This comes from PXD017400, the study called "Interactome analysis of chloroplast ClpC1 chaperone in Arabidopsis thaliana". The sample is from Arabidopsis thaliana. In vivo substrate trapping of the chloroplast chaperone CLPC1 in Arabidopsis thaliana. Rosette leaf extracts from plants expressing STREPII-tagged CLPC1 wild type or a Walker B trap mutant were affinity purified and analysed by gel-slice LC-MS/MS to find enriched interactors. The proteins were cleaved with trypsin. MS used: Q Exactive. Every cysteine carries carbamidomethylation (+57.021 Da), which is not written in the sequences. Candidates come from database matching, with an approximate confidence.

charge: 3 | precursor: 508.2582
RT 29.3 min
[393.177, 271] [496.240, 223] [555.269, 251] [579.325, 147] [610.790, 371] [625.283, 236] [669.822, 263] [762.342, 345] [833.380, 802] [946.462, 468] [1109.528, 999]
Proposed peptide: AITQYIAHEFSDK
Reliability: near certain, 99%
Could also be: none in contention
Mods: none | Formula: C69H103N17O22 | Calculated mass: 1521.7464 Da | Mass error: +4.2 ppm | Bond coverage: 7 of 12 | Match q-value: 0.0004 | From protein: Glutathione S-transferase F6 (GSTF6, P42760) | Location: 70-82 | Precursor neutral mass: 1521.753 Da
Peak assignments: internal TQY = 393.177 | y4 = 496.240 | y9++ = 555.269 | y10-NH3++ = 610.790 | y5 = 625.283 | y11++ = 669.822 | y6 = 762.342 | y7 = 833.380 | y8 = 946.462 | y9 = 1109.528